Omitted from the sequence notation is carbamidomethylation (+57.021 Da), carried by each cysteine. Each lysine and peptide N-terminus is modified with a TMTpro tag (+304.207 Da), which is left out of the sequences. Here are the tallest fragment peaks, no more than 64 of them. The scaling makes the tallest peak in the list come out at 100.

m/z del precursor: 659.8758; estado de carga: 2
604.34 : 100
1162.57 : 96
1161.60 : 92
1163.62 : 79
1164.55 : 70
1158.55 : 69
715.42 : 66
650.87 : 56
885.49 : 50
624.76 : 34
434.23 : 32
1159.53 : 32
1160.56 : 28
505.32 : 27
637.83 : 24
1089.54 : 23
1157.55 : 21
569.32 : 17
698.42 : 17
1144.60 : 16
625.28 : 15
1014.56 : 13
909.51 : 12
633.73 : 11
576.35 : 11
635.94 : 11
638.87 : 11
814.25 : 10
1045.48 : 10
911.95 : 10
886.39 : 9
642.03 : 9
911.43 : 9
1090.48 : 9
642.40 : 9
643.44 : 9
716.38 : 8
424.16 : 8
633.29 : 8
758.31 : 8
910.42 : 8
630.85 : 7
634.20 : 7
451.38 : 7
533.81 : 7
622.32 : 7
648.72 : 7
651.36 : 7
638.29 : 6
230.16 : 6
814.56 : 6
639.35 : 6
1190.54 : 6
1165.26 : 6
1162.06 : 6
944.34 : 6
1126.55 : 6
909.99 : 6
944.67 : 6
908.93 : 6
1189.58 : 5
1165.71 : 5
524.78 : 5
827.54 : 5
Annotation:
715.42 y6
814.56 y7 +V
885.49 y8 +A
434.23 b1 +E
505.32 b2 +A
604.34 b3 +V
758.31 b5 +PG
944.67 b6 +W
1045.48 b7 +T
1144.60 b8 +V
698.42 y6-NH3
1126.55 b8-H2O
576.35 a3
650.87 parent-H2O++
716.38 y6 M+1
886.39 y8 M+1
Plausible peptides:
1. EAVPGWTVR, 99%
PTMs: only the fixed ones
Molecular formula: C54[13C]7H96N14[15N]2O16
Calculated mass: 1317.7366 Da
Error: +0.4 ppm
Intensity explained: 33%
Cleavages seen: 7 of 8
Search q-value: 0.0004
Source protein: Mycothiol-dependent maleylpyruvate isomerase metal-binding domain-containing protein (KY5_2184, A0A291Q6G9)
Species: Streptomyces formicae
Precursor neutral mass: 1317.737 Da

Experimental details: Sample source (organism): Streptomyces formicae. Sample details: material: whole-cell biomass; medium: SFM agar; time: 5 days growth. Enzymatic digestion was performed using trypsin. The instrument was Orbitrap Eclipse, and the fragmentation method was CID. Fragment m/z values are accurate only to about 0.5.